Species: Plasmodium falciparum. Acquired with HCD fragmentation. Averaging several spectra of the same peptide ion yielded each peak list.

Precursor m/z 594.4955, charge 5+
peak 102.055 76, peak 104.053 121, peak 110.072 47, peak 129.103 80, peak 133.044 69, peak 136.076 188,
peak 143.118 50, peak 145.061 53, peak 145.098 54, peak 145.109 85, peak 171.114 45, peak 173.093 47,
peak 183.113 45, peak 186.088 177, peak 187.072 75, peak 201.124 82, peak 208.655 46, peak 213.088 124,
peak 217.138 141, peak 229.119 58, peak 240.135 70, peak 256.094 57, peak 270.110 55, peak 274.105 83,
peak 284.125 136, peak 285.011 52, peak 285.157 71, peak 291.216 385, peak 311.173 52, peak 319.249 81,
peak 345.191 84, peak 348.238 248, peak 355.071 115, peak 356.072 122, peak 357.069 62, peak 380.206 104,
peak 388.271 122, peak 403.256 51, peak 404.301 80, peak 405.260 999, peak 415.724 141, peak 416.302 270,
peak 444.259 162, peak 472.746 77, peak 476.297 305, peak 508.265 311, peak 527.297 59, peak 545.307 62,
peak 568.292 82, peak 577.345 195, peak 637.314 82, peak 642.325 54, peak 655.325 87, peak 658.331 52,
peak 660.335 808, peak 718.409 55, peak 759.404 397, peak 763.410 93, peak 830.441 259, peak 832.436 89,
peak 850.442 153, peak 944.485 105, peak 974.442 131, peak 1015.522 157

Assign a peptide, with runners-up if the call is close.
(itraq4)-AEVTDVANAVLDGTDC(cam)VMLSGETAGGK(itraq4)
Reliability: near certain
Also possible: n/a

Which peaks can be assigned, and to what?
imm(E): 102.06
imm(M): 104.05
imm(C(cam)): 133.04
internal VA-CO: 143.12
internal SG: 145.06
internal TA-CO: 145.10
whole tag: 145.11
internal VA: 171.11
internal TA: 173.09
internal VT-H2O: 183.11
internal AN: 186.09
internal GE: 187.07
internal VT: 201.12
internal EV: 229.12
internal DGT-H2O: 256.09
internal DGT: 274.11
internal VAN: 285.16
y1: 291.22
b2: 345.19
y2: 348.24
y3: 405.26
b3: 444.26
y4: 476.30
b4-H2O: 527.30
b4: 545.31
y5: 577.35
b5-H2O: 642.33
b5: 660.34
b6: 759.40
y7: 763.41
b7: 830.44
y8-H2O: 832.44
y8: 850.44
b8: 944.49
b9: 1015.52

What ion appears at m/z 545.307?
m/z 545.307 corresponds to b4, i.e. the first 4 residues (AEVT), charge 1+.

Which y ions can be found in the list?
y1, y2, y3, y4, y5, y7 and y8.

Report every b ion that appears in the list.
b2, b3, b4, b5, b6, b7, b8 and b9.